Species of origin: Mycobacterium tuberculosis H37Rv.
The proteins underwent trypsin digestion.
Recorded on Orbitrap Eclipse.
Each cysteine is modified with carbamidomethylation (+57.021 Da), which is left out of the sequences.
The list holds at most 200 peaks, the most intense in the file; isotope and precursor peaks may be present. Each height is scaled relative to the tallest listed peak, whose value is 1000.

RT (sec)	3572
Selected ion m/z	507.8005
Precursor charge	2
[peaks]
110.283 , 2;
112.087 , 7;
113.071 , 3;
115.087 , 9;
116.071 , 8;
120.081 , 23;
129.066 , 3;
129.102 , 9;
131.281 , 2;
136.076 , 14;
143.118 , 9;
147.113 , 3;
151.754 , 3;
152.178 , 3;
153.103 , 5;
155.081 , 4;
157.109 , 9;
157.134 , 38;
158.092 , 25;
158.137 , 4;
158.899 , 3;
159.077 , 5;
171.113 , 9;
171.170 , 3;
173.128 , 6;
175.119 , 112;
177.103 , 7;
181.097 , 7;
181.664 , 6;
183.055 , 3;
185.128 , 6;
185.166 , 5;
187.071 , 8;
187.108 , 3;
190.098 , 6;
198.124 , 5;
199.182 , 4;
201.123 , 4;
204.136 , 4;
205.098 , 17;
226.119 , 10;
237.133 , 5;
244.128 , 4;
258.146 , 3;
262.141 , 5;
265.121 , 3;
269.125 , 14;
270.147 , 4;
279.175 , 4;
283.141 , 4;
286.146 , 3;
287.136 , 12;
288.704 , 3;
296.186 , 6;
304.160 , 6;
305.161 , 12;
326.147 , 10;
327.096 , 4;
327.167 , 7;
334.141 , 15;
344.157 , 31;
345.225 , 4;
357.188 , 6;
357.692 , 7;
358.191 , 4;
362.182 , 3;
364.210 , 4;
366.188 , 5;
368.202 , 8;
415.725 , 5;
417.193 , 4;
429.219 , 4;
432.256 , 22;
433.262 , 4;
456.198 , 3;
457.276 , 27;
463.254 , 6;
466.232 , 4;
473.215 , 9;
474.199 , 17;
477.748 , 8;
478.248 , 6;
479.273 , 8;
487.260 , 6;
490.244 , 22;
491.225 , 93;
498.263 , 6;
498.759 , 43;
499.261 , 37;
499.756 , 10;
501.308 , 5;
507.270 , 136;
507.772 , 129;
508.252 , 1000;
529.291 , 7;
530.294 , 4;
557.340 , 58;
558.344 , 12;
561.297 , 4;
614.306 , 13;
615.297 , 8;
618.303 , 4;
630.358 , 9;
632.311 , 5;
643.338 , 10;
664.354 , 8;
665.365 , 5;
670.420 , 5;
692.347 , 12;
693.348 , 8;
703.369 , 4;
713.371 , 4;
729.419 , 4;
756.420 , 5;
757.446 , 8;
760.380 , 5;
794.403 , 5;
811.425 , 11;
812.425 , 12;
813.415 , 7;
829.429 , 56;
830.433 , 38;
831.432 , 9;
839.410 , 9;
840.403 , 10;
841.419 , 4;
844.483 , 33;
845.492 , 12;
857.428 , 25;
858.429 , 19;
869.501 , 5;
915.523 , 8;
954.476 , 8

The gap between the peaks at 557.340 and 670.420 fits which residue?
Here the gap is 113.080, a match for leucine or isoleucine (L/I) with its residue mass of 113.084.

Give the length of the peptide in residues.
Its length is 10 residues.

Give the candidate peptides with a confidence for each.
VASSIPTALR
Assignment confidence: 99%

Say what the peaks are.
* 175.12 = y1+ +R
* 557.34 = y5+
* 279.18 = y5++
* 670.42 = y6+ +I
* 757.45 = y7+ +S
* 844.48 = y8+ +S
* 915.52 = y9+ +A
* 171.11 = b2+ +VA
* 258.15 = b3+ +S
* 157.11 = y1-H2O+
* 158.09 = y1-NH3+
* 153.10 = b2-H2O+
* 327.17 = b4-H2O+
* 143.12 = a2+
* 270.15 = internal PTA
* 112.09 = immonium R-NH3
* 558.34 = y5+ iso1
* 845.49 = y8+ iso1

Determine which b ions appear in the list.
b2 and b3.

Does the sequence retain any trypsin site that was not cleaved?
Zero.

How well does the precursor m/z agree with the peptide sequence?
The expected m/z is 507.8007, making the error -0.5 ppm.

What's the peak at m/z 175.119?
At m/z 175.119 the ion is y1+, which denotes the last residue (R), charge 1+.